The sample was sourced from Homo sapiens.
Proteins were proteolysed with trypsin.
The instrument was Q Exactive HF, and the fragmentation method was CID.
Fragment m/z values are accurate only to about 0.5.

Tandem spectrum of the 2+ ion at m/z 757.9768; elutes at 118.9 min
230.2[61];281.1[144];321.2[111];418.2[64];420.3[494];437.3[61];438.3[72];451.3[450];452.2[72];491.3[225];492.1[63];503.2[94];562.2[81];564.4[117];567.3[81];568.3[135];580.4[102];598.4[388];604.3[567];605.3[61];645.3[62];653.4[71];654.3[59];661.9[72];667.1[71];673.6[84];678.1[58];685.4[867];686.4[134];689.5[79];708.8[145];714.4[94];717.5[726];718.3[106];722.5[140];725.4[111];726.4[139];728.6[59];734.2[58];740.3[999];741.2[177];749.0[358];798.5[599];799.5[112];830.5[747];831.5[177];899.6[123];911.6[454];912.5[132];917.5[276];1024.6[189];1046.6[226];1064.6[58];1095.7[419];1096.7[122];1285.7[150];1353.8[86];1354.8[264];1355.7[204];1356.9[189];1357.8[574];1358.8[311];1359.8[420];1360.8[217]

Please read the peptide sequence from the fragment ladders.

Precursor record: m/z 757.9768 | charge 2+ | neutral mass 1513.939 Da.

Series: y; read from: C-terminus; start: water plus a proton (19.018):
y1 451.3: +432.3 = K(+304.21)
y2 598.4: +147.1 = F
y3 685.4: +87.0 = S
y4 798.5: +113.1 = L/I
y5 911.6: +113.1 = L/I
y6 1024.6: +113.0 = L/I
y7 1095.7: +71.1 = A
Between the last y ion and the whole peptide (MH+): 419.2 = D with the terminal +304.21

b fragments, read from the N-terminus, starting with one proton (1.007):
b1 420.3: +419.3 = D with the terminal +304.21
b2 491.3: +71.0 = A
b3 604.3: +113.0 = L/I
b4 717.5: +113.2 = L/I
b5 830.5: +113.0 = L/I
b6 917.5: +87.0 = S
b7 1064.6: +147.1 = F
Last b -> MH+ - H2O (whole peptide): 432.3 = K(+304.21)

The match is the peptide (+304.21)-DALLLSFK(+304.21). Its calculated mass is 1513.937 Da. The ladders do not distinguish L from I.

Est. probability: 99%
Explained peaks:
420.3,b1
451.3,y1
452.2,y1+i
491.3,b2
580.4,y2-H2O
598.4,y2
604.3,b3
605.3,b3+i
685.4,y3
686.4,y3+i
689.5,a4
717.5,b4
718.3,b4+i
749.0,precursor-H2O(2+)
798.5,y4
799.5,y4+i
830.5,b5
831.5,b5+i
899.6,b6-H2O
911.6,y5
912.5,y5+i
917.5,b6
1024.6,y6
1046.6,b7-H2O
1064.6,b7
1095.7,y7
1096.7,y7+i